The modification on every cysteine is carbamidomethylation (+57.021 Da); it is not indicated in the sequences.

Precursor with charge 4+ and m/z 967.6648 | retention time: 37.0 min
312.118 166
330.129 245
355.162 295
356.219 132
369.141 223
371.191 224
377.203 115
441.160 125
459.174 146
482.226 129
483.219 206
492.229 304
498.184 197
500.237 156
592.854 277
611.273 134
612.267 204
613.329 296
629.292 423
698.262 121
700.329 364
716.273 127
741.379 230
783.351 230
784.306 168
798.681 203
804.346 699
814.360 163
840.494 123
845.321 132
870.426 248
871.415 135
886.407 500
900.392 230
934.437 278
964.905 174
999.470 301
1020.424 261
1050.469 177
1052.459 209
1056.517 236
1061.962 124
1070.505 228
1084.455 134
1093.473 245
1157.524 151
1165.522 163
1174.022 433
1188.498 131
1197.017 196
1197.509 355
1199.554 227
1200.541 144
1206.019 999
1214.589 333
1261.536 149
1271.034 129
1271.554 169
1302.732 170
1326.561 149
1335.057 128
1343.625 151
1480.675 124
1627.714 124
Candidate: LELQEGAEEAEEEPQEQEGDM(ox)HEGTGIWAHDETK
Match probability: 99%
Lower-ranked matches: none close
Modifications: oxidation on M21; Molecular formula: C160H239N43O67S; Theoretical neutral mass: 3866.6337 Da; Mass error: -0.9 ppm; Share of listed intensity explained: 72%; Cleavages seen: 21 of 33; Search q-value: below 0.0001; Observed mass: 3866.630 Da; Stretches of unproven order: L1-L3, Q4-E5, G6-A7, P14-Q15, E16-Q17, G19-D20, G24-T25, G26-I27, E32-K34
Peak identities: y(3) (377.203), y(4) (492.229), y(5) (629.292), y(6) (700.329), y(7) (886.407), y(9) (1056.517), y(11) (1214.589), y(12) (1343.625), y(13) (1480.675), y(14) (1627.714), y(14)++ (814.360), y(16)++ (900.392), y(17)++ (964.905), y(19)++ (1093.473), y(21)++ (1206.019), y(21)+++ (804.346), y(23)++ (1335.057), b(3) (356.219), b(5) (613.329), b(7) (741.379), b(8) (870.426), b(9) (999.470), b(10) (1070.505), b(11) (1199.554), y(5)-H2O (611.273), y(5)-NH3 (612.267), y(18)-NH3++ (1020.424), y(19)-H2O++ (1084.455), y(21)-CH4SO++ (1174.022), y(21)-H2O++ (1197.017), y(21)-NH3++ (1197.509), y(22)-H2O++ (1261.536), y(23)-NH3++ (1326.561), internal AEE-H2O (312.118), internal AEE (330.129), internal EPQ (355.162), internal ELQ (371.191), internal EEAE (459.174), internal PQEQ (483.219), internal ELQE (500.237)

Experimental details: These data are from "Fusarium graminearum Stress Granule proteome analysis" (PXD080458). The biological material was derived from Fusarium graminearum. The study characterises heat shock-induced stress granule-like structures in the wheat pathogen Fusarium graminearum, using purification followed by RNA-seq and proteomics. Proteins in the stress granule-enriched fraction were compared with whole-cell lysate under heat shock to find putative stress granule components, such as the mRNA export factor FgYra1. Conditions of this sample: extract: stress granule-enriched fraction. The digesting enzyme was trypsin. Instrument | Q Exactive.